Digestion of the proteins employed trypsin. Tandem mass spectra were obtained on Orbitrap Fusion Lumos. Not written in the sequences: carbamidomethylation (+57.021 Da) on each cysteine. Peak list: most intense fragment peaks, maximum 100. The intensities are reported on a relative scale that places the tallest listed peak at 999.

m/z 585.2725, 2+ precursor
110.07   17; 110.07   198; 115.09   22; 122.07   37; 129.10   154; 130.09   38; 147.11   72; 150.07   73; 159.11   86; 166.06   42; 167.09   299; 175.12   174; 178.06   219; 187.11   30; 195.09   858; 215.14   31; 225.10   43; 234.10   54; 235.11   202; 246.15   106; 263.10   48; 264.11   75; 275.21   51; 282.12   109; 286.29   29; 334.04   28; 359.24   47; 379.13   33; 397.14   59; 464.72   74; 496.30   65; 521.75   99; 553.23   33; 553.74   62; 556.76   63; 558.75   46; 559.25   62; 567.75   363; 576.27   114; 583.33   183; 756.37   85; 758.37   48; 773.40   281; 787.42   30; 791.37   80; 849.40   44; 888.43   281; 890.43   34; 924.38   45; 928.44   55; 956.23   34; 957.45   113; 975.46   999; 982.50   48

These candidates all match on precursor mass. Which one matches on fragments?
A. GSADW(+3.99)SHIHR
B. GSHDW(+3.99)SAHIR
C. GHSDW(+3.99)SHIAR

Answer: C
b and y ions matched in the spectrum: 2 for A, 8 for B and 13 for C.

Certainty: good
Fragment annotation: 110.07 = imm. H, 167.09 = a2, 175.12 = y1, 195.09 = b2, 225.10 = int HS, 246.15 = y2, 264.11 = b3-18, 282.12 = b3, 359.24 = y3, 379.13 = b4-18, 397.14 = b4, 496.30 = y4, 556.76 = y9(2+), 576.27 = prec-18(2+), 583.33 = y5, 756.37 = y6-17, 773.40 = y6, 888.43 = y7, 924.38 = b8, 957.45 = y8-18, 975.46 = y8